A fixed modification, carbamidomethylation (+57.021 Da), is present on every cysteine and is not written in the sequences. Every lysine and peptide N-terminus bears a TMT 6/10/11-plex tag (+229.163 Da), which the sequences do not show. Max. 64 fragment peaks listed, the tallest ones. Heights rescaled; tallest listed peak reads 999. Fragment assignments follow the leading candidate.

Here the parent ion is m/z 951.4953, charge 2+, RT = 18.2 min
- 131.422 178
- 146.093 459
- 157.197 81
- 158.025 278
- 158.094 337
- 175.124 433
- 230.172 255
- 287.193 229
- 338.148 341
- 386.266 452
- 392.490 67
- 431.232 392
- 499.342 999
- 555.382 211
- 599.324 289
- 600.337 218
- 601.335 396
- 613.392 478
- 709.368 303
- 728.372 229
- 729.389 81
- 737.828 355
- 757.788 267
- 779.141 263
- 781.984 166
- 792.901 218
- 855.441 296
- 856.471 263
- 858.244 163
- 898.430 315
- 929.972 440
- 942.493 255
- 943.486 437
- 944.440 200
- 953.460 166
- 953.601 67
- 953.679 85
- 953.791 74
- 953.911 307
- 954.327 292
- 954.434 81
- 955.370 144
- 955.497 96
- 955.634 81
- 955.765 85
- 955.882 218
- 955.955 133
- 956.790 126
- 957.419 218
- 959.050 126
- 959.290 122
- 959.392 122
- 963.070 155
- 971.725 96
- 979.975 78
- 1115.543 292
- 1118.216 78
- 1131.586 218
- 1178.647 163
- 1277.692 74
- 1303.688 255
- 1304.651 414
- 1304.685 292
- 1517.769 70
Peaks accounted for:
431.232  y3
599.324  y5
1115.543  y10
287.193  b1
386.266  b2
499.342  b3
613.392  b5
1303.688  b12
158.094  y1-NH3
856.471  b8-H2O
942.493  parent-H2O 2+
230.172  tag ion
1304.685  b12 13C
Rank 1: GVLGGSSSATEQPAQQR
Match confidence: 90%
Alternative assignments: -
Elemental formula: C75[13C]4H133N24[15N]O29; Intensity explained: 32%; Cleavages seen: 7 of 16; From protein: DUF2012 domain-containing protein (HaLaN_07686, A0A699YZK8); Location: 299-315; Precursor neutral mass: 1900.976 Da; Residues the ladder does not order: S8-Q12, P13-A14, Q15-R17

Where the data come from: Sample conditions: organism: Haematococcus pluvialis; material: extracellular vesicles from culture medium; treatment: high light (350 µmol/m2/s) and sodium acetate (45 mM) stress; extract: exosome protein extraction kit, tryptic peptides; method: TMT labelling, HPLC fractionation, LC-MS/MS. Proteins were proteolysed with trypsin.